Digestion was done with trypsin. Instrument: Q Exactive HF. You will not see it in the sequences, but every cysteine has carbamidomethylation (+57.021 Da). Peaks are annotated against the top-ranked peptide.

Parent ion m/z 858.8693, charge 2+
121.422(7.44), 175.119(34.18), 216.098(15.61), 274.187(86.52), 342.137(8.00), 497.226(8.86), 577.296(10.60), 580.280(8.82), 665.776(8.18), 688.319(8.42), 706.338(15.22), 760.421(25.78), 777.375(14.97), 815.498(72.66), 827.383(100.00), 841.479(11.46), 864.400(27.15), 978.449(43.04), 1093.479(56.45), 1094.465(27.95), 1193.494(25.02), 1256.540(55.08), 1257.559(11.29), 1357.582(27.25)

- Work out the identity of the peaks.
  y1 +R 175.119 | y2 +V 274.187 | y5 +TSD 577.296 | y6 +E 706.338 | y7 +A 777.375 | y8 +S 864.400 | y9 +N 978.449 | y10 +D 1093.479 | y11 +Y 1256.540 | y12 +T 1357.582 | y6-18 688.319 | b4-18 342.137 | int(TN) 216.098

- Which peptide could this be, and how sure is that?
  #1 SGTNTYDNSAETSDVR (0.99)

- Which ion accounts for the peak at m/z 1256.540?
  For m/z 1256.540, the assignment is y11: the last 11 residues (YDNSAETSDVR), charge 1+.